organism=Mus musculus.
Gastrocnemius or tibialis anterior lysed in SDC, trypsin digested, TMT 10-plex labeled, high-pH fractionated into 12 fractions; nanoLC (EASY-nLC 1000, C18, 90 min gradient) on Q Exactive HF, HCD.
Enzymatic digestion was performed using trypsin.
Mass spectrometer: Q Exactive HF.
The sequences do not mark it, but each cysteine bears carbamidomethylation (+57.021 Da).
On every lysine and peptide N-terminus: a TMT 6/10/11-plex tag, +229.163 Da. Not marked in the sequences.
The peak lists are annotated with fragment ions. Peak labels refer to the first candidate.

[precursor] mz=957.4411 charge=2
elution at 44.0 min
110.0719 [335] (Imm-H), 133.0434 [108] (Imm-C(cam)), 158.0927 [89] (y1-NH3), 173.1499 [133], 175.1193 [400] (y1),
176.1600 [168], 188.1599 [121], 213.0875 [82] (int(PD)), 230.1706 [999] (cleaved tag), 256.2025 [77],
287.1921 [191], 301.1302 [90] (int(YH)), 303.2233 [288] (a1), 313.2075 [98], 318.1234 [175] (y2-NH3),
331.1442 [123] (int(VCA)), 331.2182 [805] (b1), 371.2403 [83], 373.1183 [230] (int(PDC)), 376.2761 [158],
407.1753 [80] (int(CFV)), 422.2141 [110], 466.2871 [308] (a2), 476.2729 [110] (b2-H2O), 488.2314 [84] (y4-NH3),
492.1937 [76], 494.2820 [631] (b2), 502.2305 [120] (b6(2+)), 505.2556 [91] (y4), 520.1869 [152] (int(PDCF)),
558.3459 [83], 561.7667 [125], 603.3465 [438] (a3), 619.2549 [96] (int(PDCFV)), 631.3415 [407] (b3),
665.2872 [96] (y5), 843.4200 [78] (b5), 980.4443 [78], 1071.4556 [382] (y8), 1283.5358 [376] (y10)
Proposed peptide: TYHPDCFVCAVCR [0.99]
Modified residues: only the fixed ones
Elemental formula: C79[13C]4H125N22[15N]O23S3
Theoretical neutral mass: 1912.8585 Da
Precursor error: +4.8 ppm
Bonds covered: 8 of 12
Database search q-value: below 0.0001
Protein match: Actin-binding LIM protein 2 (Ablim2, Q8BL65)
Observed mass: 1912.868 Da